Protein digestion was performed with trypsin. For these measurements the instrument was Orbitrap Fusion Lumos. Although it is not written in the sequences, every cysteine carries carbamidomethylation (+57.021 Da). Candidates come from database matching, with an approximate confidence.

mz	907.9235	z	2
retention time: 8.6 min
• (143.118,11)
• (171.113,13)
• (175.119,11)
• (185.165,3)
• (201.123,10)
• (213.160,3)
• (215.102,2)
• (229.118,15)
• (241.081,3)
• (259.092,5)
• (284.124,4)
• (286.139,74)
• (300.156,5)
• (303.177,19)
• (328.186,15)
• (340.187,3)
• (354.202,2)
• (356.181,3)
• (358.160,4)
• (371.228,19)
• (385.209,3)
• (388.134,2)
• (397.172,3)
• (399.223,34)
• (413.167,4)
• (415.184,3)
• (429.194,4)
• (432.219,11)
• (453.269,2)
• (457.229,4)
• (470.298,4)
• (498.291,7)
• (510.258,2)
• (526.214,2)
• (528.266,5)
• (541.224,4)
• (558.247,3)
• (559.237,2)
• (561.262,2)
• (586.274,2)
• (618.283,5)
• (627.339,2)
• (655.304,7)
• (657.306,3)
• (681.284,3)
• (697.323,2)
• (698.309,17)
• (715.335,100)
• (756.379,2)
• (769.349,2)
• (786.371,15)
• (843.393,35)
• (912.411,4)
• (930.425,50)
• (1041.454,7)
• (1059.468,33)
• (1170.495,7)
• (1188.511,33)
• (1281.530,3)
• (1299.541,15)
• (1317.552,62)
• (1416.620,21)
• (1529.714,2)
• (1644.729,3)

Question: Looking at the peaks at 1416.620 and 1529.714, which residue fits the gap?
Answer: It works out to 113.094, which fits leucine or isoleucine (L/I) (residue mass 113.084).

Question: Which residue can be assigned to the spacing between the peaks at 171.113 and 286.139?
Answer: Gap: 115.026 | Match: aspartate (D) | Residue mass: 115.027

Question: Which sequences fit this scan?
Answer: AVDLVEEESGAPGEEQR (prob. 0.99)

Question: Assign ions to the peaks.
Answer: y6 715.34, b3 286.14, y12 1317.55, y9 930.43, y8 843.39, b4 399.22, y10 1059.47, y11 1188.51, y13 1416.62, y2 303.18, a4 371.23, y6-NH3 698.31, internal-VDL 328.19, y12-H2O 1299.54, internal-DL 229.12, y7 786.37, b2 171.11, a2 143.12, y1 175.12, y3 432.22, internal-DL-CO 201.12, y11-H2O 1170.50, b5 498.29, y10-H2O 1041.45, y5 618.28, internal-EE 259.09, internal-PGEE 413.17, a5 470.30, internal-PGEEQ 541.22, y9-H2O 912.41, internal-VEE 358.16, internal-DLVE 457.23, internal-PGE 284.12, y15 1644.73, internal-EE-H2O 241.08, internal-LV 213.16, internal-LV-CO 185.17, internal-EEE 388.13, b6 627.34, y7-NH3 769.35, internal-VD 215.10, y6-H2O 697.32, y14 1529.71, y4 561.26, b7 756.38

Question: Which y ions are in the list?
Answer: y1, y2, y3, y4, y5, y6, y7, y8, y9, y10, y11, y12, y13, y14 and y15.

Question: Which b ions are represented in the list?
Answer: b2, b3, b4, b5, b6 and b7.

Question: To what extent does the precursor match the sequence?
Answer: -0.3 ppm, based on a calculated m/z of 907.9238.